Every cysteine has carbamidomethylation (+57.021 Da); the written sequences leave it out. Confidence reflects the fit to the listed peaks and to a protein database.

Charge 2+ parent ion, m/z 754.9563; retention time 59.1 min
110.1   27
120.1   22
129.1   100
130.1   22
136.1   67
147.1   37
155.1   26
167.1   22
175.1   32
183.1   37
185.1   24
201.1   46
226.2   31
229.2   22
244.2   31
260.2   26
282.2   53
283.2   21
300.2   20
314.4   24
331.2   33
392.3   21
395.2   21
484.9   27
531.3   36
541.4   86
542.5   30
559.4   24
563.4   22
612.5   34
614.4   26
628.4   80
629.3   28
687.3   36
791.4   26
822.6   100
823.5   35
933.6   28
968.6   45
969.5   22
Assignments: 129.1 = y1-H2O, 147.1 = y1, 226.2 = b2-H2O, 244.2 = b2, 260.2 = y2, 331.2 = y3, 484.9 = b9^2, 531.3 = a5, 541.4 = y5, 542.5 = y5 isotope, 559.4 = b5, 612.5 = y6, 687.3 = b6, 822.6 = y8, 823.5 = y8 isotope, 933.6 = y9-NH3, 968.6 = b9, 969.5 = b9 isotope
Peptide candidates:
#1 KDTTLQPLAPIALK (confidence 0.99)
Elemental formula: C69H121N17O20; Theoretical neutral mass: 1507.8974 Da; Intensity explained: 52%; Cleavages seen: 8 of 13; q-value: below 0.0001; From protein: Nascent polypeptide-associated complex subunit alpha, muscle-specific form (Naca, P70670); Location: 504-517; Taxon: Mus musculus; Observed mass: 1507.898 Da; Order not shown by the fragments: K1-D2, T3-L5, P7-L8, P10-I11

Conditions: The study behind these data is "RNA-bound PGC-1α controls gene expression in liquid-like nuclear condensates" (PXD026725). Species: Mus musculus. The digest was prepared with trypsin. Fragment m/z values are accurate only to about 0.5.